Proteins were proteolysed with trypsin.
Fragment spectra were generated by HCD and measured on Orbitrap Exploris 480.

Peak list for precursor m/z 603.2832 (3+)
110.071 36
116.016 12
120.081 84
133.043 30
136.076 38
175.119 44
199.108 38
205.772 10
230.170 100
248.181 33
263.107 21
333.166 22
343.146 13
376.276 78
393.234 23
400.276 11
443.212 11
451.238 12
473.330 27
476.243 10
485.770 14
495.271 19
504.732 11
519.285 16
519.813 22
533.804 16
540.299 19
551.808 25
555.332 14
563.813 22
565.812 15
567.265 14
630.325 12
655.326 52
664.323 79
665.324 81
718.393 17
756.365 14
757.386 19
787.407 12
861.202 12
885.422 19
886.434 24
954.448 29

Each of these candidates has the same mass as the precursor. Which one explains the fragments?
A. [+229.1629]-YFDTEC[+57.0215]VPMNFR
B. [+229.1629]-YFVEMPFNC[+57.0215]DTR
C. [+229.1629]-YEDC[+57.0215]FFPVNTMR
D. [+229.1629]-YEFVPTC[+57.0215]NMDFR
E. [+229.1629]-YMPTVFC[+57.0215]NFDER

A, peptide [+229.1629]-YFDTEC[+57.0215]VPMNFR. The counts of b and y ions that match are 8 for A, 3 for B, 2 for C, 2 for D and 2 for E.

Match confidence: near certain
Peaks accounted for:
175.119 y1
567.265 y4
664.323 y5
393.234 b1
540.299 b2
655.326 b3
756.365 b4
885.422 b5
120.081 imm F
133.043 imm C(cam)
136.076 imm Y
230.170 whole tag